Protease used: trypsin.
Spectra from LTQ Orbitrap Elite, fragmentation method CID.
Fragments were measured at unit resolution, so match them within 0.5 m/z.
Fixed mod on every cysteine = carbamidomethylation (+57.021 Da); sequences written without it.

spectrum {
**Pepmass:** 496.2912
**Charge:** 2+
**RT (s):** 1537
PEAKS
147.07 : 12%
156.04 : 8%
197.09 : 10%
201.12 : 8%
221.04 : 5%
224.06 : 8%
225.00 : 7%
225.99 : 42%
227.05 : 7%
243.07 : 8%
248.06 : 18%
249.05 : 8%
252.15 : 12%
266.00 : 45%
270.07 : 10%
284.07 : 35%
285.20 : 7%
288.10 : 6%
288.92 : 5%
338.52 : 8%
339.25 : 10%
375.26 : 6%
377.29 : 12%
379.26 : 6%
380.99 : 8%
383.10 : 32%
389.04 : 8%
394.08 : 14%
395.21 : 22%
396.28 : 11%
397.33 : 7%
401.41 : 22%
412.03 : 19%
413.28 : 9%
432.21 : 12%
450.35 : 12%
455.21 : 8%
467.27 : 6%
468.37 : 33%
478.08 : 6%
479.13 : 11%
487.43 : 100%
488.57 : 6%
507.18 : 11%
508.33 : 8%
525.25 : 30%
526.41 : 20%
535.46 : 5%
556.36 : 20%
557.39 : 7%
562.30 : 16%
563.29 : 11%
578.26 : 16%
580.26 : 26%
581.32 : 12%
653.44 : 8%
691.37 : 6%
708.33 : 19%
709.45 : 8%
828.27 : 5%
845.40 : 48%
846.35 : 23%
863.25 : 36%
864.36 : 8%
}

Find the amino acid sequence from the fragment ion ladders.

Precursor m/z 496.2912 at 2+ works out to 990.568 Da neutral mass.

Here is the y series, read from the C-terminus and starting from water plus a proton (19.018):
y1 147.07: +128.05 = K/Q
y2 284.07: +137.00 = H
y3 412.03: +127.96 = K/Q
y4 525.25: +113.22 = L/I
y5 653.44: +128.19 = K/Q
From the final y ion to the whole peptide (MH+): 338.14 = a stretch that the mass alone does not identify

b series read N-terminus first; origin at a proton (1.007):
b 467.27: +466.26 = a stretch that the mass alone does not identify
b 580.26: +112.99 = L/I
b 708.33: +128.07 = K/Q
b 845.40: +137.07 = H
Whole peptide (MH+, less water) minus the last b ion: 128.16 = K/Q

Putting the steps together: <338.14>(K/Q)L(K/Q)H(K/Q). This is not a full sequence. Any L could be I.

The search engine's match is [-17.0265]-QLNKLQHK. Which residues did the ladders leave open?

338.14: [-17.0265]-QLN, 338.159 by calculation
The whole peptide comes to 990.561 Da, against 990.568 measured.

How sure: secure
Matched peaks: 147.07 (y1), 197.09 (a2), 266.00 (y2-H2O), 284.07 (y2), 394.08 (y3-H2O), 412.03 (y3), 467.27 (b4), 487.43 (prec-H2O(2+)), 525.25 (y4), 562.30 (b5-H2O), 580.26 (b5), 581.32 (b5 iso1), 653.44 (y5), 691.37 (b6-NH3), 708.33 (b6), 709.45 (b6 iso1), 845.40 (b7), 846.35 (b7 iso1)